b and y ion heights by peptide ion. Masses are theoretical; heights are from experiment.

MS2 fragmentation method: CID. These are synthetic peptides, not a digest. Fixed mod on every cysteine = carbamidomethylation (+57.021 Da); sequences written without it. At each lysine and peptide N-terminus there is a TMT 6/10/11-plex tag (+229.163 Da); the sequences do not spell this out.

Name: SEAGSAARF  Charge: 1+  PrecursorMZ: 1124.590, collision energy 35
446.245 13 [b2]
464.262 3 [y4]
517.282 9 [b3]
551.294 3 [y5]
574.303 11 [b4]
608.315 5 [y6]
661.335 26 [b5]
679.352 100 [y7]
732.373 34 [b6]
803.410 41 [b7]
808.395 5 [y8]
959.511 85 [b8]

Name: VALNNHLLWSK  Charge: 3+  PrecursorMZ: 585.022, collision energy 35
376.276 13 [y1]
439.756 70 [b6^2+]
463.308 34 [y2]
496.298 100 [b7^2+]
506.811 4 [y6^2+]
513.360 2 [b3]
552.840 62 [b8^2+]
563.832 3 [y7^2+]
627.403 1 [b4]
645.880 25 [b9^2+]
649.387 57 [y3]
689.396 10 [b10^2+]
741.446 8 [b5]
762.471 48 [y4]
875.555 7 [y5]
878.505 3 [b6]

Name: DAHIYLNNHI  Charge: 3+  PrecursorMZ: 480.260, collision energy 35
249.127 9 [y4^2+]
269.161 6 [y2]
277.150 71 [b3^2+]
333.692 61 [b4^2+]
345.197 46 [b1]
383.204 6 [y3]
387.201 5 [y6^2+]
415.224 46 [b5^2+]
416.234 16 [b2]
443.743 19 [y7^2+]
471.766 23 [b6^2+]
497.247 14 [y4]
512.272 1 [y8^2+]
528.787 10 [b7^2+]
547.791 61 [y9^2+]
553.293 100 [b3]
585.809 32 [b8^2+]
610.331 43 [y5]
654.338 42 [b9^2+]
666.377 9 [b4]
773.394 68 [y6]
886.478 11 [y7]

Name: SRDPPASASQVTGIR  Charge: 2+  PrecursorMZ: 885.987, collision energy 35
345.224 1 [y3]
473.303 5 [b2]
588.330 61 [b3]
613.820 1 [b10^2+]
663.354 3 [b11^2+]
673.399 1 [y6]
713.878 5 [b12^2+]
727.889 1 [y14^2+]
742.389 3 [b13^2+]
798.931 2 [b14^2+]
831.468 5 [y8]
853.473 29 [b6]
989.537 1 [y10]
1183.643 100 [y12]
1298.670 2 [y13]
1325.701 1 [b11]
1596.854 4 [b14]

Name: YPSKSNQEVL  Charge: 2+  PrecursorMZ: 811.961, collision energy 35
393.234 21 [b1]
511.308 2 [b5^2+]
568.329 7 [b6^2+]
577.318 4 [b3]
615.848 6 [y9^2+]
632.359 20 [b7^2+]
689.346 4 [y6]
696.880 100 [b8^2+]
746.414 92 [b9^2+]
934.576 3 [b4]
1021.608 1 [b5]
1046.604 2 [y7]
1133.636 3 [y8]
1135.651 2 [b6]
1230.689 49 [y9]
1263.710 1 [b7]

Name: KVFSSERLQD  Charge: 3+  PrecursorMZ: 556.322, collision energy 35
262.103 5 [y2]
294.218 75 [b1^2+]
343.752 90 [b2^2+]
417.701 100 [y7^2+]
460.802 55 [b4^2+]
491.235 5 [y8^2+]
504.318 70 [b5^2+]
531.289 60 [y4]
540.770 20 [y9^2+]
568.839 75 [b6^2+]
587.428 10 [b1]
646.890 20 [b7^2+]
660.331 10 [y5]
686.497 10 [b2]
703.432 35 [b8^2+]
747.363 65 [y6]
767.461 5 [b9^2+]
834.395 60 [y7]
981.464 55 [y8]
1080.532 25 [y9]